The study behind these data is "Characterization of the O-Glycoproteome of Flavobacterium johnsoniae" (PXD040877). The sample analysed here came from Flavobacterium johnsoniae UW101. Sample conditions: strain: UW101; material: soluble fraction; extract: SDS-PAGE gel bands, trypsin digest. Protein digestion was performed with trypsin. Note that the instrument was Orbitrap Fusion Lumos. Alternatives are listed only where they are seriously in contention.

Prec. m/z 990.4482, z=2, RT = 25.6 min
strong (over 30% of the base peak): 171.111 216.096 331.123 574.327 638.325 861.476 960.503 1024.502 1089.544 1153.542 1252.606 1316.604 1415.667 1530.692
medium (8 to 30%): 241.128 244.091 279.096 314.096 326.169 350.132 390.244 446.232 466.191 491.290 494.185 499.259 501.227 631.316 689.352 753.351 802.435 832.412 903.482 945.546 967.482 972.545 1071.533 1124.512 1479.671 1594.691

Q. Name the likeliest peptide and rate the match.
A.
* AVSQDYYEGTIDM[+15.9949]TSRK, almost certain

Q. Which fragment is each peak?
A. {"331.123": "int SQD", "1252.606": "y11-CH4SO", "960.503": "y9-CH4SO", "1089.544": "y10-CH4SO", "1024.502": "y9", "574.327": "y5-CH4SO", "1415.667": "y12-CH4SO", "1153.542": "y10", "1530.692": "y13-CH4SO", "1316.604": "y11", "171.111": "b2", "638.325": "y5", "689.352": "y6-CH4SO", "903.482": "y8-CH4SO", "753.351": "y6", "802.435": "y7-CH4SO", "491.290": "y4", "494.185": "int SQDY", "390.244": "y3", "1479.671": "y12", "967.482": "y8", "501.227": "b5", "1594.691": "y13", "350.132": "int YEG"}

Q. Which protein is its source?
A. Ribonuclease R (rnr, A5FL71), residues 76 to 92.